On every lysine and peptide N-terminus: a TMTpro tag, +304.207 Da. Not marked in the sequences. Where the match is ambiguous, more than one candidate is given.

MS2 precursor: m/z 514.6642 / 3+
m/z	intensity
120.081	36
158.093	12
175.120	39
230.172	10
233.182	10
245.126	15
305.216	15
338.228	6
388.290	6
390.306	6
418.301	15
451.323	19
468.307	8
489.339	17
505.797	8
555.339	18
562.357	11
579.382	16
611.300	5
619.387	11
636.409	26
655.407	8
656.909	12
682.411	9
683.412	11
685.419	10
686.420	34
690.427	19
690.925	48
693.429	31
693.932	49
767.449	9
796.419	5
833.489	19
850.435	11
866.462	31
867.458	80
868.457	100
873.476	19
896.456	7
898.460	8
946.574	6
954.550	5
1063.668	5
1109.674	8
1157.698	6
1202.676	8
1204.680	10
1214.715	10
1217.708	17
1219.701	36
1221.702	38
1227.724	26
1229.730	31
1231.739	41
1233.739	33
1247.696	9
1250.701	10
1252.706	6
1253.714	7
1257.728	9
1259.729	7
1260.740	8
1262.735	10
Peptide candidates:
* IREFIQK (medium)
* IREFLQK (very low)
Ions assigned, assuming the first:
- y1, 451.32
- y2, 579.38
- b1, 418.30
- y2-17, 562.36
- b3-18, 685.42
- b3-17, 686.42
- b4-17, 833.49
- b5-17, 946.57
- a1, 390.31
- Imm-F, 120.08
- cleaved tag, 305.22

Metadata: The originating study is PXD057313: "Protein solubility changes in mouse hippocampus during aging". The sample comes from Mus musculus. Digested with trypsin. The instrument in this experiment was Orbitrap Exploris 480; ions were fragmented by HCD.